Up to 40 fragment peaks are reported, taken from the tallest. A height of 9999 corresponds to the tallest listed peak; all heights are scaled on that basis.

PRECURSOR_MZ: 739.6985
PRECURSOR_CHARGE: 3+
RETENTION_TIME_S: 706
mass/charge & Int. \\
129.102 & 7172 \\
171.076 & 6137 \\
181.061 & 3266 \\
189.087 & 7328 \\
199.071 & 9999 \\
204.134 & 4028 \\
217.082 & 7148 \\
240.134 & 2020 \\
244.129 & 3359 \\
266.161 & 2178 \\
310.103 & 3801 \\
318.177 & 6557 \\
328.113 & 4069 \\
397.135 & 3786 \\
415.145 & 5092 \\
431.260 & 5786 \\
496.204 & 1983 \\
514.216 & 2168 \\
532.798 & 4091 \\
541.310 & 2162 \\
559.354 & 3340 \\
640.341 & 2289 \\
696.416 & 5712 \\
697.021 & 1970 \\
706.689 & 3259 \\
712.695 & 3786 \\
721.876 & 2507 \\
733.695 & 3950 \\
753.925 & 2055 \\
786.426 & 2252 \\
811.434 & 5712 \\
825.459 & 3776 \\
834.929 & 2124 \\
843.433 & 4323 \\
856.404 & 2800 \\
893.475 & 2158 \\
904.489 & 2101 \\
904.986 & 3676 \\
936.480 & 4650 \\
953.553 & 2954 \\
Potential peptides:
1) ESESVDKVM(ox)DQKEHKLNGK	almost certain
PTMs: oxidation on M9; Molecular formula: C91H153N27O35S; Precursor error: -0.3 ppm; Intensity explained: 75%; Backbone bonds with an ion: 12 of 18; Protein's organism: Homo sapiens
Peak identities: 199.07 b2-H2O, 189.09 a2, 129.10 y1-H2O, 217.08 b2, 318.18 y3, 431.26 y4, 696.42 y6, 811.43 y14-CH4SO^2, 415.15 b4-H2O, 936.48 y16^2, 843.43 y14^2, 532.80 y9-NH3^2, 328.11 b3-H2O, 204.13 y2, 733.70 precursor-H2O^3, 825.46 y7, 904.99 y16-CH4SO^2 M+1, 244.13 int DK, 559.35 y5, 953.55 y8, 856.40 b8-H2O, 721.88 y12^2, 266.16 int HK, 514.22 b5-H2O, 541.31 y9^2, 834.93 y14-NH3^2, 904.49 y16-CH4SO^2

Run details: This sample is of Homo sapiens origin. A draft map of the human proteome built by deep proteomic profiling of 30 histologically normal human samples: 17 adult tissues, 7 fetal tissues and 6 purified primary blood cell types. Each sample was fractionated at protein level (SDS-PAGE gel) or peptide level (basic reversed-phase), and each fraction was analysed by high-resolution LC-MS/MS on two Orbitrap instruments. The sample: clinical group: histologically normal; time: fetal; material: ovary; extract: basic reversed-phase peptide fractionation; method: basic reversed-phase fractionation, LTQ Orbitrap Elite; fraction: 21. The enzyme used for digestion was trypsin. Fragmentation by HCD.